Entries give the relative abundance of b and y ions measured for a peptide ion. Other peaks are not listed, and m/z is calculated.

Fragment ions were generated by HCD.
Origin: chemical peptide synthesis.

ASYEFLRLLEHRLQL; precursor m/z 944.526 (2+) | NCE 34
* (451.18,25) (b4)
* (529.35,12) (y4)
* (598.25,10) (b5)
* (666.40,100) (y5)
* (680.36,8) (b11++)
* (719.44,46) (y11++)
* (758.41,50) (b12++)
* (795.45,31) (y6)
* (814.95,15) (b13++)
* (865.49,17) (y13++)
* (867.44,15) (b7)
* (878.98,33) (b14++)
* (908.53,30) (y7)
* (1021.62,27) (y8)
* (1093.60,13) (b9)
* (1222.65,81) (b10)
* (1359.71,13) (b11)

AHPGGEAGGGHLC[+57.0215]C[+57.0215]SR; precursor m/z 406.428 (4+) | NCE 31
* (175.12,6) (y1)
* (209.10,62) (b2)
* (262.15,8) (y2)
* (275.12,5) (b6++)
* (310.64,1) (b7++)
* (316.14,3) (y8+++)
* (335.14,1) (y9+++)
* (363.18,4) (b4)
* (416.68,36) (y6++)
* (420.20,31) (b5)
* (422.18,13) (y3)
* (445.19,19) (y7++)
* (464.70,1) (b11++)
* (473.70,31) (y8++)
* (502.21,100) (y9++)
* (521.25,7) (b12++)
* (537.73,24) (y10++)
* (549.24,46) (b6)
* (582.21,78) (y4)
* (620.28,3) (b7)
* (695.30,77) (y5)
* (832.36,5) (y6)
* (889.38,2) (y7)
* (946.40,2) (y8)
* (1003.42,3) (y9)

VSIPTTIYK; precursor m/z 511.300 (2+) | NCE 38
* (147.11,47) (y1)
* (187.11,36) (b2)
* (310.18,42) (y2)
* (361.71,14) (y6++)
* (423.26,14) (y3)
* (524.31,23) (y4)
* (625.36,17) (y5)
* (722.41,100) (y6)
* (835.49,4) (y7)
* (922.52,9) (y8)

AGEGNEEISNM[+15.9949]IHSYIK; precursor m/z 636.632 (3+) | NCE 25
* (129.07,25) (b2)
* (147.11,12) (y1)
* (258.11,17) (b3)
* (260.20,4) (y2)
* (315.13,5) (b4)
* (324.18,1) (y5++)
* (423.26,2) (y3)
* (429.17,3) (b5)
* (510.29,9) (y4)
* (511.26,5) (y8++)
* (554.78,48) (y9++)
* (558.22,5) (b6)
* (611.32,49) (y10++)
* (647.35,10) (y5)
* (675.84,53) (y11++)
* (687.26,2) (b7)
* (699.80,2) (b13++)
* (740.36,32) (y12++)
* (760.44,3) (y6)
* (797.38,25) (y13++)
* (800.34,2) (b8)
* (825.89,100) (y14++)
* (881.39,9) (b16++)
* (890.41,30) (y15++)
* (907.47,2) (y7)
* (918.93,30) (y16++)
* (1021.51,5) (y8)
* (1108.55,8) (y9)
* (1221.63,2) (y10)
* (1350.67,1) (y11)

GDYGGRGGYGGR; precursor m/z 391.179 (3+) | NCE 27
* (145.08,1) (y3++)
* (173.06,6) (b2)
* (175.12,1) (y1)
* (226.62,1) (y4++)
* (232.14,1) (y2)
* (289.16,4) (y3)
* (336.12,1) (b3)
* (361.69,1) (y7++)
* (390.20,14) (y8++)
* (418.71,100) (y9++)
* (452.23,1) (y4)
* (500.24,65) (y10++)
* (509.25,1) (y5)
* (557.75,1) (y11++)
* (566.27,4) (y6)

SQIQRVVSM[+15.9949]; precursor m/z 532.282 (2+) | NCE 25
* (166.05,52) (y1)
* (216.10,83) (b2)
* (253.09,100) (y2)
* (307.17,1) (b5++)
* (329.18,13) (b3)
* (352.15,12) (y3)
* (356.71,5) (b6++)
* (368.19,1) (y6++)
* (406.24,2) (b7++)
* (424.74,11) (y7++)
* (449.76,3) (b8++)
* (451.22,5) (y4)
* (457.24,2) (b4)
* (488.77,2) (y8++)
* (607.32,19) (y5)
* (613.34,16) (b5)
* (712.41,21) (b6)
* (735.38,51) (y6)
* (811.48,88) (b7)
* (848.47,82) (y7)
* (898.51,25) (b8)

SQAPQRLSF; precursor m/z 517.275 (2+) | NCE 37
* (166.09,9) (y1)
* (216.10,80) (b2)
* (253.12,4) (y2)
* (287.14,13) (b3)
* (334.68,1) (b6++)
* (366.20,1) (y3)
* (374.21,16) (y6++)
* (409.73,1) (y7++)
* (522.30,6) (y4)
* (650.36,11) (y5)
* (668.35,4) (b6)
* (747.41,100) (y6)
* (781.43,1) (b7)
* (818.45,65) (y7)
* (868.46,1) (b8)
* (946.51,1) (y8)

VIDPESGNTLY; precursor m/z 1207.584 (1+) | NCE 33
* (213.16,10) (b2)
* (295.17,12) (y2)
* (328.19,36) (b3)
* (425.24,10) (b4)
* (554.28,24) (b5)
* (641.31,25) (b6)
* (654.31,26) (y6)
* (698.34,25) (b7)
* (812.38,28) (b8)
* (880.40,100) (y8)
* (913.43,46) (b9)
* (995.43,8) (y9)
* (1026.51,17) (b10)

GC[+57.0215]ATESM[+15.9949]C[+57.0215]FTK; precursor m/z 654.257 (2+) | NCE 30
* (147.11,13) (y1)
* (218.06,93) (b2)
* (248.16,18) (y2)
* (289.10,31) (b3)
* (390.14,10) (b4)
* (395.23,13) (y3)
* (510.21,5) (y8++)
* (519.19,3) (b5)
* (545.73,3) (y9++)
* (555.26,21) (y4)
* (625.75,3) (y10++)
* (702.29,17) (y5)
* (789.33,74) (y6)
* (918.37,62) (y7)
* (1019.42,100) (y8)
* (1090.45,86) (y9)

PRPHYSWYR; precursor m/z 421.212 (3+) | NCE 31
* (175.12,26) (y1)
* (244.64,52) (b4++)
* (254.16,19) (b2)
* (326.17,12) (b5++)
* (338.18,16) (y2)
* (351.21,3) (b3)
* (369.69,16) (b6++)
* (387.68,2) (y5++)
* (456.21,5) (y6++)
* (462.73,2) (b7++)
* (488.27,95) (b4)
* (504.74,4) (y7++)
* (524.26,36) (y3)
* (582.79,10) (y8++)
* (611.29,100) (y4)
* (774.36,37) (y5)